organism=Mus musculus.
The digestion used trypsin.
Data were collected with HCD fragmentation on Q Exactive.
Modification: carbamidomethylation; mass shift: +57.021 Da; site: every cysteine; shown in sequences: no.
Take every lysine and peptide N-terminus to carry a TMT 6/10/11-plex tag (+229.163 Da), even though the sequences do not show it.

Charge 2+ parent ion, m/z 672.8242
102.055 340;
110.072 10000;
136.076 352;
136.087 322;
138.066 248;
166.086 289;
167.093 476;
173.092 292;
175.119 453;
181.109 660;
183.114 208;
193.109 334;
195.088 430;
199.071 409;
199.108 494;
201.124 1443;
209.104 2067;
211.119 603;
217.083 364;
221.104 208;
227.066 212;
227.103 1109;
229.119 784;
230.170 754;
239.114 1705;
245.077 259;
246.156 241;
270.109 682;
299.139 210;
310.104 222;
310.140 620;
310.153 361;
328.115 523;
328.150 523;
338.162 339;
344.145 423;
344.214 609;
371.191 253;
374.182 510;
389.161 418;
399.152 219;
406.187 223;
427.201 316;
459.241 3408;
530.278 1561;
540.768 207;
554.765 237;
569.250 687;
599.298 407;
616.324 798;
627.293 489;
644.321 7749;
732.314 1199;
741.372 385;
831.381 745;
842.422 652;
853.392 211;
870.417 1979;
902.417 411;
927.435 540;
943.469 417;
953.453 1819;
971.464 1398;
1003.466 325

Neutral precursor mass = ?
From (m/z − 1.00728) × 2 we get 1343.634 Da.

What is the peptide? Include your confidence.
{"NDANPETHAF": 0.99}

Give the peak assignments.
166.09 → y1
374.18 → y3
344.21 → b1
459.24 → b2
530.28 → b3
644.32 → b4
741.37 → b5
870.42 → b6
971.46 → b7
554.77 → b8(2+)
627.29 → b4-17
853.39 → b6-17
953.45 → b7-18
616.32 → a4
842.42 → a6
943.47 → a7
181.11 → int HA-28
199.11 → int PE-28
209.10 → int HA
211.12 → int TH-28
221.10 → int TH-18
227.10 → int PE
239.11 → int TH
310.14 → int PET-18
310.15 → int THA
328.15 → int PET
102.06 → immonium E
110.07 → immonium H
230.17 → tag ion

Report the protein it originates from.
Aconitate hydratase, mitochondrial (Aco2, Q99KI0), residues 480 to 489.

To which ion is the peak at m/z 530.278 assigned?
m/z 530.278 is due to b3, that is, the first 3 residues (NDA), charge 1+.

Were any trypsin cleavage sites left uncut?
Missed sites: 0.

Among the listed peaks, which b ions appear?
b1, b2, b3, b4, b5, b6, b7 and b8.